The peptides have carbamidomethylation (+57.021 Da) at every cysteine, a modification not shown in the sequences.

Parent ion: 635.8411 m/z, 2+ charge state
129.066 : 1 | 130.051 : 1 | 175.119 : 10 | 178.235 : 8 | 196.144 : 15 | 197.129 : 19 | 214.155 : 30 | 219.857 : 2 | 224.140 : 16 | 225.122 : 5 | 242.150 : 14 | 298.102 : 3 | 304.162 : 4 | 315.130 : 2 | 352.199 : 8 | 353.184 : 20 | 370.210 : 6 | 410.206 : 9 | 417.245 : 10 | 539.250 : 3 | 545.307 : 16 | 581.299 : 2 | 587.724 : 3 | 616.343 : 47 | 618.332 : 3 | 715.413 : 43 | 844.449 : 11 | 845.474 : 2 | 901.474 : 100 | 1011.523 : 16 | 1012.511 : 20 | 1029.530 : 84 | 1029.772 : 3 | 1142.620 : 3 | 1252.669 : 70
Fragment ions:
ion	m/z
y1 +R	175.12
y2 +E	304.16
y3 +L	417.25
y4 +Q	545.31
y5 +A	616.34
y6 +V	715.41
y7 +E	844.45
y8 +G	901.47
y9 +Q	1029.53
y10 +L	1142.62
b2 +QL	242.15
b3 +Q	370.21
y9-H2O	1011.52
y9-NH3	1012.51
b2-H2O	224.14
b2-NH3	225.12
b3-H2O	352.20
b3-NH3	353.18
b4-NH3	410.21
b5-NH3	539.25
a2	214.16
int QGE	315.13
Rank 1: QLQGEVAQLER
Confidence: confident, 99%
Modifications: none
Precursor mass error: -0.1 ppm
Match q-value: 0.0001
Taxon: Trichoplusia ni

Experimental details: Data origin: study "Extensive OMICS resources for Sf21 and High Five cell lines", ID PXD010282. Organisms in this study: Spodoptera frugiperda and Trichoplusia ni. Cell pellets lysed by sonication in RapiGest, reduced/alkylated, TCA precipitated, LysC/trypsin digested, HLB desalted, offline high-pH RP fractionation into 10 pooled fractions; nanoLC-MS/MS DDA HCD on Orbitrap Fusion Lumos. Digestion enzyme: trypsin. Multiply charged fragments may be listed at their singly charged m/z, since the data were charge-deconvoluted.